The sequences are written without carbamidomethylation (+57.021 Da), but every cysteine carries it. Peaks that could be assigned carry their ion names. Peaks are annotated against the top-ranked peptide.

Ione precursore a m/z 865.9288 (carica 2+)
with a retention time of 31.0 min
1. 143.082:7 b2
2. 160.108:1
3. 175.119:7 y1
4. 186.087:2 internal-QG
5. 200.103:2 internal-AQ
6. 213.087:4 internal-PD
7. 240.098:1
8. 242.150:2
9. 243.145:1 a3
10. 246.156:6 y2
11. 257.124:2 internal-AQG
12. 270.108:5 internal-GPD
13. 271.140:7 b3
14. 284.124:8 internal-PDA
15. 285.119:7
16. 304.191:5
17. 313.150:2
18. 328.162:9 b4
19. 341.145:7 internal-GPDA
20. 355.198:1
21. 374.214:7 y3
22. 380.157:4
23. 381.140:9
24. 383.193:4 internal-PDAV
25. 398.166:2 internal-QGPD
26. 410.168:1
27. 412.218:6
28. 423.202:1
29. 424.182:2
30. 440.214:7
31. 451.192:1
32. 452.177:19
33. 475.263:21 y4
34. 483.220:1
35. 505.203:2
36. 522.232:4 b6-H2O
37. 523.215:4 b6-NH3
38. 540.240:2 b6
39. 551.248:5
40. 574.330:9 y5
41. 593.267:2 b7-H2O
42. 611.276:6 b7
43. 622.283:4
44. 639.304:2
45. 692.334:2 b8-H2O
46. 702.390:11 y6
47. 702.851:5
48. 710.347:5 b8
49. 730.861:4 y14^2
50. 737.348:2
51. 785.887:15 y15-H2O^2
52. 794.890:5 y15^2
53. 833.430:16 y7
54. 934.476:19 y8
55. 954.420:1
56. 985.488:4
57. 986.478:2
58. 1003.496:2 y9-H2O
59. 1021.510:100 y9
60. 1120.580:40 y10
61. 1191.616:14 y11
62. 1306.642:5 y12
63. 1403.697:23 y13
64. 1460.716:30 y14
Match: AAQGPDAVSTMQVTQAR
P(correct): 99%
Mods: none; Formula: C70H119N23O26S; Calculated monoisotopic mass: 1729.8417 Da; Mass error: +0.8 ppm; Share of listed intensity explained: 81%; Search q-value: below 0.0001; Species: Cupriavidus necator

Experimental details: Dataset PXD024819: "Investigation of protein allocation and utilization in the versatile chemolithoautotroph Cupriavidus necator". Material from Cupriavidus necator H16 was analysed. Recorded for this sample: strain: H16 (DSM 428); genome: GCA_000009285.2; material: whole cells; setting: chemostat steady state; medium: minimal medium, ammonium limitation (fructose carbon source); dilution rate: 0.20 per hour. The protein sample was treated with trypsin for digestion. Acquisition: HCD on Q Exactive HF.